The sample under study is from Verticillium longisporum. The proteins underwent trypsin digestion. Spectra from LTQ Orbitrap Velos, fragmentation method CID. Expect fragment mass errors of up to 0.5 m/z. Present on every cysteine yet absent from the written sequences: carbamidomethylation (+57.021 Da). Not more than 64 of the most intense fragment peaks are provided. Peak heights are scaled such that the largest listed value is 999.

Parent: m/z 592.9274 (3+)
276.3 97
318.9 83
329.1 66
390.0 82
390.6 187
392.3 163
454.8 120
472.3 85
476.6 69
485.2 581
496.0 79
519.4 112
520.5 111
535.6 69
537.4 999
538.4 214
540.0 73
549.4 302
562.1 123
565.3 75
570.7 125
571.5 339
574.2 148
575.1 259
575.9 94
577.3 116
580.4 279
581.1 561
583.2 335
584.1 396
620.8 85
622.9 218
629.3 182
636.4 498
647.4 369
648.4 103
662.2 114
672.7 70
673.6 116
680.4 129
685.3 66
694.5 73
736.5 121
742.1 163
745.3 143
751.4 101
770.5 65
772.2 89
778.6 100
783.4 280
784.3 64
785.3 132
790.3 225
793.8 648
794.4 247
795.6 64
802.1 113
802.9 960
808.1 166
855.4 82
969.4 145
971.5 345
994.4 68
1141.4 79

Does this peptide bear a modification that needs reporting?
Yes, report oxidation on M11 and oxidation on M13.

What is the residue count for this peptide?
Its length is 16 residues.

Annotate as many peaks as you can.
{"276.3": "y2", "318.9": "y5^2+", "392.3": "y6^2+", "519.4": "y4-H2O", "537.4": "y4", "538.4": "y4 isotope", "549.4": "y9^2+", "571.5": "b11^2+", "620.8": "b12^2+", "622.9": "y10^2+", "636.4": "y5", "673.6": "y11^2+", "680.4": "b7", "685.3": "b13-H2O^2+", "694.5": "b13^2+", "736.5": "y13-H2O^2+", "745.3": "y13^2+", "751.4": "b14^2+", "783.4": "y6", "784.3": "y6 isotope", "802.1": "b15^2+", "802.9": "y14^2+", "969.4": "y7", "994.4": "b10", "1141.4": "b11"}

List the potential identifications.
- TADGSTFGAWM(ox)VM(ox)NTR - 0.99

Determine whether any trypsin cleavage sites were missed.
It has none.